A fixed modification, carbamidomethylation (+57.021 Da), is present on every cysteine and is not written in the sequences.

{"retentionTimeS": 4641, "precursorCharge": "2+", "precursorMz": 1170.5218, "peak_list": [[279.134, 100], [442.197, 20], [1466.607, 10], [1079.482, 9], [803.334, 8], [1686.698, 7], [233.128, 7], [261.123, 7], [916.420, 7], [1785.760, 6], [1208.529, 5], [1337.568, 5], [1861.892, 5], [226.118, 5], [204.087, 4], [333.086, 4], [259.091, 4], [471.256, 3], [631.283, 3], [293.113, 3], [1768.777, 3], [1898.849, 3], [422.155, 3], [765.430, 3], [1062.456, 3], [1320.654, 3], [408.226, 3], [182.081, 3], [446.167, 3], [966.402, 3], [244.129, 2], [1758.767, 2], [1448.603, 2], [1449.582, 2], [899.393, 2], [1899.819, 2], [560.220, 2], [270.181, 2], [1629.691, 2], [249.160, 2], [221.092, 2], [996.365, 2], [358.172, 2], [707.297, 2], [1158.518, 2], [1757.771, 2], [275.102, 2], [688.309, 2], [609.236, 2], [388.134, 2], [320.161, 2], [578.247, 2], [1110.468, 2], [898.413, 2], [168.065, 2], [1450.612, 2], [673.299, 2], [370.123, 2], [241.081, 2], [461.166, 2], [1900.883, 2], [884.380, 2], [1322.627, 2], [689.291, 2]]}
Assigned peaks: y1 (182.081); y2 (279.134); y3 (442.197); b2 (244.129); b3 (358.172); b4 (471.256); b5 (631.283); b6 (688.309); b7 (803.334); b8 (916.420); b9 (1079.482); b10 (1208.529); b11 (1337.568); b12 (1466.607); b14 (1686.698); b15 (1785.760); b16 (1898.849); y2-H2O (261.123); b2-H2O (226.118); b8-H2O (898.413); b8-NH3 (899.393); b9-NH3 (1062.456); b12-H2O (1448.603); b12-NH3 (1449.582); b15-H2O²⁺ (884.380); a15 (1757.771); int. YG (221.092); int. EE-H2O (241.081); int. EE (259.091); int. GVI (270.181); int. YE-H2O (275.102); int. YE (293.113); int. YGV (320.161); int. CGD (333.086); int. EEE-H2O (370.123); int. EEE (388.134); int. YEE (422.155); int. LCGD (446.167); a15 13C (1758.767)
Suggested sequence: DKNLCGDLYEEEYGVIYPY
Confidence: 0.99
Close rivals: none
Calculated monoisotopic mass: 2339.0304 Da
Precursor error: -0.6 ppm
Backbone bonds with an ion: 16 of 18
From protein: CUB domain-containing protein (JEQ12_011725, A0A836CSK9)
Protein's organism: Ovis aries
Neutral mass: 2339.029 Da
Termini: one end was not made by the enzyme
Order taken from the database: D1-K2, Y13-G14

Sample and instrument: Derived from Ovis aries. Sample conditions: strain: hair sheep. The peptides result from digestion with trypsin. Measured on Q Exactive Plus.